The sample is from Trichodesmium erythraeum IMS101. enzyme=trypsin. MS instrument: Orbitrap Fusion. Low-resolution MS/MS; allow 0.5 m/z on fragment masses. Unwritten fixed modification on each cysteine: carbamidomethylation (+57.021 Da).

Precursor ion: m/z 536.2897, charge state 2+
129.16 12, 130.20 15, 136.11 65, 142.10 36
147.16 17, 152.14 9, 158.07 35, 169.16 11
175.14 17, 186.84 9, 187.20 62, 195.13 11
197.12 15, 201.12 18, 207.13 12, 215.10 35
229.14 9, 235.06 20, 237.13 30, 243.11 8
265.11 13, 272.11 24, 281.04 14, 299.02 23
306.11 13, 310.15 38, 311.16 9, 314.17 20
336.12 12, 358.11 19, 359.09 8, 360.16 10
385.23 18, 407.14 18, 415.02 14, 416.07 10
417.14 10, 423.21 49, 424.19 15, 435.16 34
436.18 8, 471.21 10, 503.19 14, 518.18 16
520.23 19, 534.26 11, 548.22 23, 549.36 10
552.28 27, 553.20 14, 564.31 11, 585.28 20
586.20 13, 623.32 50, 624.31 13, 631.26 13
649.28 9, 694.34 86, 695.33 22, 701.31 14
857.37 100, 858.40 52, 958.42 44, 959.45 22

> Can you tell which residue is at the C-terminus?
That is lysine (K).

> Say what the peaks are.
147.16 = y1 | 310.15 = y2 | 423.21 = y3 | 552.28 = y4 | 623.32 = y5 | 694.34 = y6 | 857.37 = y7 | 958.42 = y8 | 215.10 = b2 | 520.23 = b5 | 649.28 = b6 | 129.16 = y1-H2O | 534.26 = y4-H2O | 197.12 = b2-H2O | 360.16 = b3-H2O | 631.26 = b6-H2O | 187.20 = a2 | 136.11 = immonium Y | 424.19 = y3 13C | 624.31 = y5 13C | 695.33 = y6 13C | 858.40 = y7 13C | 959.45 = y8 13C

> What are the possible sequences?
ITYAAELYK (confidence 99%)

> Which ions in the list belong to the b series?
b2, b5 and b6.